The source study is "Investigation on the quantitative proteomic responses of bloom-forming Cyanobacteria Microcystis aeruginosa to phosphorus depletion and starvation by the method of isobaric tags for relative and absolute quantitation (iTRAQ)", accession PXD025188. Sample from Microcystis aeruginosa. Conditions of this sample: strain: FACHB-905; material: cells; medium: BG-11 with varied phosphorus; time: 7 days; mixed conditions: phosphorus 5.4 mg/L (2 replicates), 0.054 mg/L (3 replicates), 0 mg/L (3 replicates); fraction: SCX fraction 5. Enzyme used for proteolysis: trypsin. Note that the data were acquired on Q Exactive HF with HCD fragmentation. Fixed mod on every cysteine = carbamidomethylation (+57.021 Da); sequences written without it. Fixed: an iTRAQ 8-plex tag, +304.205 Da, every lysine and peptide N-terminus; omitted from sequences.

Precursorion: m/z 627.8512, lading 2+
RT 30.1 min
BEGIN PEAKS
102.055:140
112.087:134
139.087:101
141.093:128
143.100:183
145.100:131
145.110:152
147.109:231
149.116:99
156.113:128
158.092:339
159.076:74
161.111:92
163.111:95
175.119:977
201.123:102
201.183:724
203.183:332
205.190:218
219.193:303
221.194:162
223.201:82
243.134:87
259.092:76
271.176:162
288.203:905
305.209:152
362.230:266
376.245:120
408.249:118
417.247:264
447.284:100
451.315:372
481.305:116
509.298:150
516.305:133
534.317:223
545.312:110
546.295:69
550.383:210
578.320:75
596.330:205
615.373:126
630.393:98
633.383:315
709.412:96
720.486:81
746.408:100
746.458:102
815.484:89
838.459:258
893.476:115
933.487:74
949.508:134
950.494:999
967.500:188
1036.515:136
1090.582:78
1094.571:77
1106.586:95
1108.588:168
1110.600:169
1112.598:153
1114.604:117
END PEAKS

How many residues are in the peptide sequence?
It contains 7 residues.

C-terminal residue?
Arginine, R.

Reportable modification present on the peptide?
No reportable modification.

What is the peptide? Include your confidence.
LYQEEIR - 85%

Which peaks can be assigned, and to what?
- 175.119: y1+
- 288.203: y2+
- 417.247: y3+
- 546.295: y4+
- 709.412: b3+
- 838.459: b4+
- 967.500: b5+
- 158.092: y1-NH3+
- 271.176: y2-NH3+
- 949.508: b5-H2O+
- 950.494: b5-NH3+
- 102.055: immonium E
- 112.087: immonium R-NH3

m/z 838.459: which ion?
The peak at m/z 838.459 is b4+: the first 4 residues (LYQE), charge 1+.

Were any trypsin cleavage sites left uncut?
No site was missed.

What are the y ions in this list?
y1, y2, y3 and y4.